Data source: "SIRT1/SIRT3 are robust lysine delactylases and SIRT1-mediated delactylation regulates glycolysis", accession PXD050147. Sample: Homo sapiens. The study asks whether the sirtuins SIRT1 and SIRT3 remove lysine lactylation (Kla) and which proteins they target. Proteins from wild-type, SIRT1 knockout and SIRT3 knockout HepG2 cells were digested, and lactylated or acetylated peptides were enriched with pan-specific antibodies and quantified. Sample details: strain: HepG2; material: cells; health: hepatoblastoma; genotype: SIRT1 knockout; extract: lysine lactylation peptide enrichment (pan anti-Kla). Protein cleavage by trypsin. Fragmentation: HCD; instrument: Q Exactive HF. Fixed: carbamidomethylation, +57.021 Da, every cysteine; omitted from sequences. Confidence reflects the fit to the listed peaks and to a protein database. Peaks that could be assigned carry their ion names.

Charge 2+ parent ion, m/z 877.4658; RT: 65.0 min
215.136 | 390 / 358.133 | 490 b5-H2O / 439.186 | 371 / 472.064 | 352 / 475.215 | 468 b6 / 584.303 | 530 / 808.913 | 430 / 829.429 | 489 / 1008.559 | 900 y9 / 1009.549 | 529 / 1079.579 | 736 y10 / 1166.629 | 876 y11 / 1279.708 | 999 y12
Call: SSSGGVLSASSSSSK[+72.0211]LLK, very low, 35%; alternatively none of these, medium, 65%
Neutral mass: 1752.917 Da